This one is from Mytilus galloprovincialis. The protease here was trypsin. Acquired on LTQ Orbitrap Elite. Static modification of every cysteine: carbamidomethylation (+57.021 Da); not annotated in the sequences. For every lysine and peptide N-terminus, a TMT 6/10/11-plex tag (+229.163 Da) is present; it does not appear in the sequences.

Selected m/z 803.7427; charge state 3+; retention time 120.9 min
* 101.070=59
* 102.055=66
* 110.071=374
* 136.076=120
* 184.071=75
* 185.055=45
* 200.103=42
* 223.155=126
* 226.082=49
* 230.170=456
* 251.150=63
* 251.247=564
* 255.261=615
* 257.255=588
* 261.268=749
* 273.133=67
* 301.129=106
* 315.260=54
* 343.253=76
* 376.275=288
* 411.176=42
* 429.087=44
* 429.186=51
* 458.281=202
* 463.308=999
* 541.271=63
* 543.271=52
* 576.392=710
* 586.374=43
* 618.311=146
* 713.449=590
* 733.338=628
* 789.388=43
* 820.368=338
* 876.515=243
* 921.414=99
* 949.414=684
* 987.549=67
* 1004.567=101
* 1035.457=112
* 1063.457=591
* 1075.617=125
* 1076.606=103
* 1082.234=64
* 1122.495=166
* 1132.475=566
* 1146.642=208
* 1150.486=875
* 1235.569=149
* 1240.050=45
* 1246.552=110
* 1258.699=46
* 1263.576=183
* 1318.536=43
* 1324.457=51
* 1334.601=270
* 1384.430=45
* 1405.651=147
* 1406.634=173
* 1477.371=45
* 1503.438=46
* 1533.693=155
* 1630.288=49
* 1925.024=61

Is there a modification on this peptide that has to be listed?
No modifications to list.

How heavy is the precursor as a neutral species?
Evaluating 3 × (m/z − 1.00728) gives 2408.206 Da.

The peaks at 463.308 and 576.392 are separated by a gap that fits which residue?
Measured gap 113.084 versus residue mass 113.084: a match to leucine or isoleucine (L/I).

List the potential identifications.
IDCDSENSIAAQYHISK
Est. probability: 99%

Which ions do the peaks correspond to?
376.275 [y(1)+], 463.308 [y(2)+], 576.392 [y(3)+], 713.449 [y(4)+], 876.515 [y(5)+], 1004.567 [y(6)+], 1075.617 [y(7)+], 1146.642 [y(8)+], 343.253 [b(1)+], 458.281 [b(2)+], 618.311 [b(3)+], 733.338 [b(4)+], 820.368 [b(5)+], 949.414 [b(6)+], 1063.457 [b(7)+], 1150.486 [b(8)+], 1263.576 [b(9)+], 1334.601 [b(10)+], 1405.651 [b(11)+], 1533.693 [b(12)+], 223.155 [y(2)-H2O++], 987.549 [y(6)-NH3+], 1132.475 [b(8)-H2O+], 1246.552 [b(9)-NH3+], 315.260 [a(1)+], 921.414 [a(6)+], 1035.457 [a(7)+], 1122.495 [a(8)+], 1235.569 [a(9)+], 200.103 [internal AQ], 251.150 [internal HI], 273.133 [internal YH-CO], 301.129 [internal YH], 429.186 [internal QYH], 101.070 [immonium Q], 102.055 [immonium E], 110.071 [immonium H], 136.076 [immonium Y], 230.170 [tag ion]

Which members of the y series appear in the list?
y1, y2, y3, y4, y5, y6, y7 and y8.

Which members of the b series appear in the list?
b1, b2, b3, b4, b5, b6, b7, b8, b9, b10, b11 and b12.